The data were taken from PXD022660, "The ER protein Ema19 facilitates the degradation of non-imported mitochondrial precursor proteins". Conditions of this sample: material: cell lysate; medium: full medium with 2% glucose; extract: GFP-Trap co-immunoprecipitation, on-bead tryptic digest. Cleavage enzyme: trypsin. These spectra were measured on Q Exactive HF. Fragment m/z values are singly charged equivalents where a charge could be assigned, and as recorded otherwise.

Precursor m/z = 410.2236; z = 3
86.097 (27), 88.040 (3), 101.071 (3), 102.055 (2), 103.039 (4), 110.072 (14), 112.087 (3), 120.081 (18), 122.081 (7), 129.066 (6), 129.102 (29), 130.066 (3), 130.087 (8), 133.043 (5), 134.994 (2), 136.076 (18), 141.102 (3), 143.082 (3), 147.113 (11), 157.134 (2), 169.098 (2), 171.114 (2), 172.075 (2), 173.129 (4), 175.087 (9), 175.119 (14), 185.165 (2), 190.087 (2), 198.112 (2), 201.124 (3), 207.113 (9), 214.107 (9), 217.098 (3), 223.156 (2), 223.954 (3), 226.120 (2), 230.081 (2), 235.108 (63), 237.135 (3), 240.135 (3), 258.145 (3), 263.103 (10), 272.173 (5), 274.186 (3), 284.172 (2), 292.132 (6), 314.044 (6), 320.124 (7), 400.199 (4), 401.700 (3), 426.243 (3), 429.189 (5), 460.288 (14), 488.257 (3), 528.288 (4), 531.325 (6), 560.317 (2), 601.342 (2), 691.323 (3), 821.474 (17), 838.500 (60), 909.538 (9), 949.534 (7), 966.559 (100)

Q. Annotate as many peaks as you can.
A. {"175.119": "y1 +R", "272.173": "y2 +P", "838.500": "y7", "909.538": "y8 +A", "966.559": "y9 +G", "263.103": "b2 +DF", "320.124": "b3 +G", "821.474": "y7-NH3", "949.534": "y9-NH3", "88.040": "a1", "235.108": "a2", "292.132": "a3", "101.071": "internal GA-CO", "129.066": "internal GA", "141.102": "internal AP-CO", "169.098": "internal AP", "226.120": "internal GAP", "240.135": "internal APA", "112.087": "Imm-R-NH3", "120.081": "Imm-F"}

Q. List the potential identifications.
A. DFGAPANKRPR (very likely)

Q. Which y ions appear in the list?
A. y1, y2, y7, y8 and y9.

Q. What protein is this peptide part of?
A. Small nuclear ribonucleoprotein Sm D1 (SMD1, Q02260, Saccharomyces cerevisiae), residues 133 to 143.

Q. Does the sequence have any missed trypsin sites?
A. Yes; the enzyme missed 1, after K8.

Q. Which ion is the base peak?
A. Peak m/z 966.559 -> y9: the last 9 residues (GAPANKRPR), charge 1+.